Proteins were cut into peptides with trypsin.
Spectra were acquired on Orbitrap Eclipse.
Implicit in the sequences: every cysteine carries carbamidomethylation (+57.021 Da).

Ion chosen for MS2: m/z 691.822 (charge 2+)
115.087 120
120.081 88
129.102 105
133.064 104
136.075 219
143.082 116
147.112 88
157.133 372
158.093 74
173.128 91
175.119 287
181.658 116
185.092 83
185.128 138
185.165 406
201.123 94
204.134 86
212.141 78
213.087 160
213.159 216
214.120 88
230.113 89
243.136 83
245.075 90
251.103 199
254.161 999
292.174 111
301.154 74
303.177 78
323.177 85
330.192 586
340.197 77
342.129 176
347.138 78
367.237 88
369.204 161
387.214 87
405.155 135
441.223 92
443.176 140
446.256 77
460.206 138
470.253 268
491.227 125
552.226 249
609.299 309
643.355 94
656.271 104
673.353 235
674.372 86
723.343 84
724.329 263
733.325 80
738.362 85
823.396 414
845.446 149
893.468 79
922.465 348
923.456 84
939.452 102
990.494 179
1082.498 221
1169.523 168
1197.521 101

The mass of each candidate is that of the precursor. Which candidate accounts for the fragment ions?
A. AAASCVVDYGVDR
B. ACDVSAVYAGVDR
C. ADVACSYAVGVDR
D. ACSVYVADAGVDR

Choice A, AAASCVVDYGVDR. Totals of matched b and y ions: 10 for A, 1 for B, 1 for C and 1 for D.

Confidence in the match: 0.99
Interpreted peaks: 115.087: a2; 136.075: imm. Y; 143.082: b2; 158.093: y1-NH3; 175.119: y1; 214.120: b3; 230.113: internal AAS; 301.154: b4; 347.138: internal SCV; 443.176: b5-H2O; 609.299: y5; 724.329: y6; 823.396: y7; 922.465: y8; 1082.498: y9; 1169.523: y10